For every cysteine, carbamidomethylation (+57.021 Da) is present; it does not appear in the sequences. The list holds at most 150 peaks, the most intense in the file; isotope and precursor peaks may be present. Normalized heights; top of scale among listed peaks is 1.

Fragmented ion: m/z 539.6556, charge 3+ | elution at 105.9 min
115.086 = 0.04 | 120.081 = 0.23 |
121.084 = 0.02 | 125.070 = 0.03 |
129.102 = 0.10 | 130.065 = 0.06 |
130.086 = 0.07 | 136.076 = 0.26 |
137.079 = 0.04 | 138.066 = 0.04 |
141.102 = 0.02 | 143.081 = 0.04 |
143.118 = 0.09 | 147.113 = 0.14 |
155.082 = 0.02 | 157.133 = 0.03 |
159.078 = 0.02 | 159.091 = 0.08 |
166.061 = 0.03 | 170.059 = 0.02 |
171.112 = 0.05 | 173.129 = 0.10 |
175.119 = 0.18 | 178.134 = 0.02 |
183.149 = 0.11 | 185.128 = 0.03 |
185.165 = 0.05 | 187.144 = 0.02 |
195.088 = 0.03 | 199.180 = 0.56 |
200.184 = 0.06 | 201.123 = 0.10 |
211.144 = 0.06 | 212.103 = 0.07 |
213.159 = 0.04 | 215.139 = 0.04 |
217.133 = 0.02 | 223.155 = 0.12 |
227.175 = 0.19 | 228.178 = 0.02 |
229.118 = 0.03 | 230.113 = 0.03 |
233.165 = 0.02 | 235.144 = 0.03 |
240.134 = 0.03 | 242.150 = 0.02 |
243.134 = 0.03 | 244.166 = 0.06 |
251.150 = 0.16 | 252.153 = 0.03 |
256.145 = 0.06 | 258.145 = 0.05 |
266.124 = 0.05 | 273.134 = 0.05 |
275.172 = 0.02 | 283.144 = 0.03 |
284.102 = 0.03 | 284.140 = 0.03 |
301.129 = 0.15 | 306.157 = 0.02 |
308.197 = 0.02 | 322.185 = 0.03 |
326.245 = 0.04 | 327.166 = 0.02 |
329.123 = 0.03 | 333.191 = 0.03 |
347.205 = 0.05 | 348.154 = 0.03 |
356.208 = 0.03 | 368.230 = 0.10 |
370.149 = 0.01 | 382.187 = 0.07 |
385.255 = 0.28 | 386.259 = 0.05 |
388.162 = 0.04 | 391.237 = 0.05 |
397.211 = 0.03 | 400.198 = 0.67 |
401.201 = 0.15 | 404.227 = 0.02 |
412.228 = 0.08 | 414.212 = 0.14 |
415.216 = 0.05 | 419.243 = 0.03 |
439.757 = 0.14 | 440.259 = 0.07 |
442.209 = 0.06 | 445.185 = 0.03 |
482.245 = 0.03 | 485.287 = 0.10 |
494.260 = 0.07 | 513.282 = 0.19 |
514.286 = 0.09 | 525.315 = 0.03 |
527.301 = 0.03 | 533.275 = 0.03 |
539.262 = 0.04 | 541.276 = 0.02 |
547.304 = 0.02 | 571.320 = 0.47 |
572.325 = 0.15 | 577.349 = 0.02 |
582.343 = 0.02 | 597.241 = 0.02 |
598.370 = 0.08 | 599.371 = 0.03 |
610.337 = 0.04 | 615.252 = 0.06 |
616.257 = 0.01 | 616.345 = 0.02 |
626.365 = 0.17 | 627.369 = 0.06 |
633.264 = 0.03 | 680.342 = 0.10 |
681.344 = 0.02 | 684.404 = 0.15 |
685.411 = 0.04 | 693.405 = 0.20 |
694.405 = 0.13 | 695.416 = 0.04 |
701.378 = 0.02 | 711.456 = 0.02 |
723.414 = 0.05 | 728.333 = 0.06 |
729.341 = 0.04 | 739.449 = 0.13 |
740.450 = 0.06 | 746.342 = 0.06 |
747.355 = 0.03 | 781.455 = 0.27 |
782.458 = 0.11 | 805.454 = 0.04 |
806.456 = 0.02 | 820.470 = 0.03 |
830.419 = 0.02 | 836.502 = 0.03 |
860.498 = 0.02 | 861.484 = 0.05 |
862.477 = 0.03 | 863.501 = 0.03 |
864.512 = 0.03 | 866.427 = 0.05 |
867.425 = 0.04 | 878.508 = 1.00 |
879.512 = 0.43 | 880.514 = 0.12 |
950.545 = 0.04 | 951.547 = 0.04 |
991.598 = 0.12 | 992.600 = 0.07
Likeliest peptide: IIVYHLPPIGEPLR 99%
PTMs: none
Calculated mass: 1615.9450 Da
Bond coverage: 9 of 13
Organism: Glycine max
Stretches of unproven order: Y4-H5, G10-E11, P12-L13
Ion assignments: 175.12 = y1, 385.26 = y3, 571.32 = y5, 684.40 = y6, 781.46 = y7, 878.51 = y8, 439.76 = y8++, 991.60 = y9, 227.18 = b2, 326.25 = b3, 626.37 = b5, 739.45 = b6, 836.50 = b7, 368.23 = y3-NH3, 860.50 = y8-H2O, 861.48 = y8-NH3, 199.18 = a2, 598.37 = a5, 711.46 = a6, 143.12 = internal IG-CO, 171.11 = internal IG, 183.15 = internal LP-CO, 185.17 = internal IV-CO, 211.14 = internal LP, 213.16 = internal IV, 223.16 = internal HL-CO, 251.15 = internal HL, 273.13 = internal YH-CO, 301.13 = internal YH, 308.20 = internal LPP, 397.21 = internal PIGE, 400.20 = internal VYH, 414.21 = internal YHL, 494.26 = internal PPIGE, 513.28 = internal IVYH, 136.08 = Y immonium, 137.08 = Y immonium isotope, 200.18 = a2 isotope, 228.18 = b2 isotope, 252.15 = internal HL isotope, 386.26 = y3 isotope, 401.20 = internal VYH isotope, 415.22 = internal YHL isotope, 440.26 = y8++ isotope, 514.29 = internal IVYH isotope, 572.33 = y5 isotope, 599.37 = a5 isotope, 627.37 = b5 isotope, 685.41 = y6 isotope, 740.45 = b6 isotope, 782.46 = y7 isotope, 879.51 = y8 isotope, 880.51 = y8 2nd isotope, 992.60 = y9 isotope

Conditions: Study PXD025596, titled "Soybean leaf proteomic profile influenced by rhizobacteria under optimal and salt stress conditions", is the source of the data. The sample comes from Glycine max. Peptides were generated by digestion with trypsin. Which instrument? Q Exactive HF.